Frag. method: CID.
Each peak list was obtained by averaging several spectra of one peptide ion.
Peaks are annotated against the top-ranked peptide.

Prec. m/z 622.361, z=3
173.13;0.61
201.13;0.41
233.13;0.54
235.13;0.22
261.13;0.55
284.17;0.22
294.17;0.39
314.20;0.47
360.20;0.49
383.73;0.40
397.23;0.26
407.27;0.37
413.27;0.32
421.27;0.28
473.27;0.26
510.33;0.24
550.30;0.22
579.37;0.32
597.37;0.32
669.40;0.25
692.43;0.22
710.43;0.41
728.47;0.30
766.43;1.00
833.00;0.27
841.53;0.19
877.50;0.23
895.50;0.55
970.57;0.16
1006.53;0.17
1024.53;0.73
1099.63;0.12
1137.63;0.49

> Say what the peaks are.
407.27 y3 +LFK, 669.40 y5 +YV, 766.43 y6 +P, 383.73 y6^2, 895.50 y7 +E, 1024.53 y8 +E, 1137.63 y9 +L, 833.00 y14^2, 314.20 b3 +SLI, 413.27 b4 +V, 728.47 b7 +TTI, 841.53 b8 +L, 970.57 b9 +E, 1099.63 b10 +E, 877.50 y7-H2O, 1006.53 y8-H2O, 597.37 b6-H2O, 710.43 b7-H2O, 173.13 a2

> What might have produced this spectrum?
SLIVTTILEEPYVLFK
Confidence: secure

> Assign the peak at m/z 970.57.
m/z 970.57 = b9; the first 9 residues (SLIVTTILE), charge 1+.